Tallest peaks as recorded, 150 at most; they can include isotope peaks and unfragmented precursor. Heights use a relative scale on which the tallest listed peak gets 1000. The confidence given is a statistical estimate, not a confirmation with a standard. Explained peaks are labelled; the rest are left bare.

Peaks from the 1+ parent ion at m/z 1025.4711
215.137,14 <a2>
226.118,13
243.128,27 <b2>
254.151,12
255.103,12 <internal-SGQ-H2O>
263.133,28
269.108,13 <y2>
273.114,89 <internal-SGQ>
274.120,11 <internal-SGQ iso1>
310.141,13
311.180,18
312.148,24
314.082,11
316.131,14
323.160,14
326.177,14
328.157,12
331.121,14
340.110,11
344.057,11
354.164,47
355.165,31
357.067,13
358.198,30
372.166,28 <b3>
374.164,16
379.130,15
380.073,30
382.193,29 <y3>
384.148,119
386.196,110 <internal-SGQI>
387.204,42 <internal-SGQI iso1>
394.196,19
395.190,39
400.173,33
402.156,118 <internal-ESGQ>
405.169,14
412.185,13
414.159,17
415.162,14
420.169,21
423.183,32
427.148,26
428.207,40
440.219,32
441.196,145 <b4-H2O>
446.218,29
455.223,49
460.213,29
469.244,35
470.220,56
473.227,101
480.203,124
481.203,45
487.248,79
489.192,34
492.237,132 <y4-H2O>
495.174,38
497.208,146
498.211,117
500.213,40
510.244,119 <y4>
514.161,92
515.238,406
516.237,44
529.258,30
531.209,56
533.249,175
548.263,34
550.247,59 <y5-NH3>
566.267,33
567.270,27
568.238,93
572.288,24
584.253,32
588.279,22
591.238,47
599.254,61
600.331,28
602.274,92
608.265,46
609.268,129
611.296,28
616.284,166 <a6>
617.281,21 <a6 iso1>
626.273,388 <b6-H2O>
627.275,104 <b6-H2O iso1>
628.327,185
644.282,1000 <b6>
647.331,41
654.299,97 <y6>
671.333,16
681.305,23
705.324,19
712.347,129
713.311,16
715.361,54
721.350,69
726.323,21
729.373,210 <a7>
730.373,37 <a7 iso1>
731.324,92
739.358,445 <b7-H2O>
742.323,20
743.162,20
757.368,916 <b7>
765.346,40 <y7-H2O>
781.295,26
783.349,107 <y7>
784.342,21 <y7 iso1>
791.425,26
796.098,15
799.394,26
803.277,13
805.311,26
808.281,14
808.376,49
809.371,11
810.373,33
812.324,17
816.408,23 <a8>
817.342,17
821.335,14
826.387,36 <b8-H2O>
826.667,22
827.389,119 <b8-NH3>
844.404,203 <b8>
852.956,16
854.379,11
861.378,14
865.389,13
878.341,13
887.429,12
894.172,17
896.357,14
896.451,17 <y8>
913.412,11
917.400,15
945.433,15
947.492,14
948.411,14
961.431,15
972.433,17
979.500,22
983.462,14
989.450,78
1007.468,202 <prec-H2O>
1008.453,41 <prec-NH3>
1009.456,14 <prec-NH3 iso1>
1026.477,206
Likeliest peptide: ELESGQISY
Estimated probability: 99%
Modified residues: none
Monoisotopic mass: 1024.4713 Da
Bonds covered: 7 of 8
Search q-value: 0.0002
Source protein: Desmoplakin (DSP, P15924)
Protein positions: 2235-2243
Species: Homo sapiens

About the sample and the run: Organism of origin: Homo sapiens. The sample: material: pleural effusion cells; clinical group: epithelioid malignant pleural mesothelioma; extract: HLA class I peptides (W6/32 immunoprecipitation). Data were acquired on peptides that had not been treated with a protease. Data acquired on Bruker Daltonics timsTOF series.